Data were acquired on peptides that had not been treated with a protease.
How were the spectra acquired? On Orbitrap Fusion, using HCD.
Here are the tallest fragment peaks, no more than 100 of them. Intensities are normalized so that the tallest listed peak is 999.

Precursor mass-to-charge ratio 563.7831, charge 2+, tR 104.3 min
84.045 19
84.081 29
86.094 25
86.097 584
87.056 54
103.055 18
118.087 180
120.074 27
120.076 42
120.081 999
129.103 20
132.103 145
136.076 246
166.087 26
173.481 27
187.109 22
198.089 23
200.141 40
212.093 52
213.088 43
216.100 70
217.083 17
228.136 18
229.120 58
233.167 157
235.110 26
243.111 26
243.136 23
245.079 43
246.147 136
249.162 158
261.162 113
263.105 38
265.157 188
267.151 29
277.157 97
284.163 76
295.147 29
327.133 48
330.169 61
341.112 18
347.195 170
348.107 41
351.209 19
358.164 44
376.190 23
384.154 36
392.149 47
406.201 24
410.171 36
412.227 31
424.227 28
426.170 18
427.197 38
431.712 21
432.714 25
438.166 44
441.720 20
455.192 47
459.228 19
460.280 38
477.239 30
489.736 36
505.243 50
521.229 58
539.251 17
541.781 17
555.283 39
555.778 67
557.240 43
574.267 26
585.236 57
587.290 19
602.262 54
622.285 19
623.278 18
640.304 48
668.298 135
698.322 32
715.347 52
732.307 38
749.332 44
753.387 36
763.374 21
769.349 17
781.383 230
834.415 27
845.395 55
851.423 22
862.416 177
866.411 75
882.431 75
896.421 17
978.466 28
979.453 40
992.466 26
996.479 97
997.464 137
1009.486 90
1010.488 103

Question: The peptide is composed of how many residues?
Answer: 10 amino acid residues.

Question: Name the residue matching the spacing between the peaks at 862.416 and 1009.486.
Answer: That is a gap of 147.070, so it matches phenylalanine (F) (residue mass 147.068).

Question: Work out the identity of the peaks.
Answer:
| m/z | ion |
|---|---|
| 86.097 | imm. L/I |
| 87.056 | imm. N |
| 118.087 | y1 |
| 120.081 | imm. F |
| 233.167 | a2 |
| 243.111 | int. NGA |
| 261.162 | b2 |
| 265.157 | y2 |
| 327.133 | int. PDN |
| 384.154 | int. PDNG |
| 412.227 | y3 |
| 455.192 | int. PDNGA |
| 587.290 | b5 |
| 602.262 | int. PDNGAF |
| 698.322 | b7-NH3 |
| 715.347 | b7 |
| 834.415 | a8 |
| 845.395 | b8-NH3 |
| 862.416 | b8 |
| 866.411 | y8 |
| 992.466 | b9-NH3 |
| 1009.486 | b9 |
| 1010.488 | b9 isotope |

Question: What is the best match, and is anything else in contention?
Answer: FLPDNGAFFV
Est. probability: 99%
Looks chimeric with: YLEDFITNI, charge 2, m/z 564.28; its peaks: y1 132.103, y2 246.147, b2 277.157, y3 347.195, b3 406.201, y4 460.280, b4 521.229, b5 668.298, b6 781.383, y7 851.423, b7 882.431, b8 996.479